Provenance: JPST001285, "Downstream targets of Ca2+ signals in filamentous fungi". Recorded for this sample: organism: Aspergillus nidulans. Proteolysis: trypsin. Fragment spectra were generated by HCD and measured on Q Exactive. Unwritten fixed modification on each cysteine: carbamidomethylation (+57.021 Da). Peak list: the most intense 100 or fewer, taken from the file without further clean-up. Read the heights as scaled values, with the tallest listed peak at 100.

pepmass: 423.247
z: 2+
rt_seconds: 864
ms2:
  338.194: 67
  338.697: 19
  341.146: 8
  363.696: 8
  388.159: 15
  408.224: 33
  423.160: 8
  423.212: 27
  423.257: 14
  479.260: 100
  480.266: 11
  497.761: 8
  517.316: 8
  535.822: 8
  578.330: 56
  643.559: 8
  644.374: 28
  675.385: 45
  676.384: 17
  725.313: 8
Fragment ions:
- y4, 408.224
- y5 +A, 479.260
- y6 +V, 578.330
- y7 +P, 675.385
- y7²⁺, 338.194
- y7²⁺ iso1, 338.697
- y5 iso1, 480.266
- y7 iso1, 676.384
Candidates, best first:
1) GLPVAFGGK (highly likely, 90%)
Mods: none | Theoretical neutral mass: 844.4807 Da | Share of listed intensity explained: 70% | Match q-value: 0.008